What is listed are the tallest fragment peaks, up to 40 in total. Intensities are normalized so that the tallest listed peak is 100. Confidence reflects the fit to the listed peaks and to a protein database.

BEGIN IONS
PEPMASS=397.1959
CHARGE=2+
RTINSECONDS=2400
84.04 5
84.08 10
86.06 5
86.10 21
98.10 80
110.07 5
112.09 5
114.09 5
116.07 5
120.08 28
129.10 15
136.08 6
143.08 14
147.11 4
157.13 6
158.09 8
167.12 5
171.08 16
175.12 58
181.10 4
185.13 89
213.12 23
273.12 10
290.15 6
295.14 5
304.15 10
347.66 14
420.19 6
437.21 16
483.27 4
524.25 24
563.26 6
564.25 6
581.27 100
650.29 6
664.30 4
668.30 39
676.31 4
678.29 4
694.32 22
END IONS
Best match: TPASDFR, moderate; TPASFDR, very weak
The peaks leave doubt about the order of one residue pair.
Measured neutral mass: 792.377 Da
Ion assignments (top candidate):
  175.12 y1
  437.21 y3
  524.25 y4
  158.09 y1-17
  420.19 y3-17
  181.10 b2-18
  112.09 R-17 immonium
  120.08 F immonium

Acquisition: The origin of the sample is Bombyx mori. Experimental condition: material: whole animal; time: egg, freshly laid (white); stage: egg. enzyme=trypsin. Spectra from Orbitrap Exploris 480, fragmentation method HCD.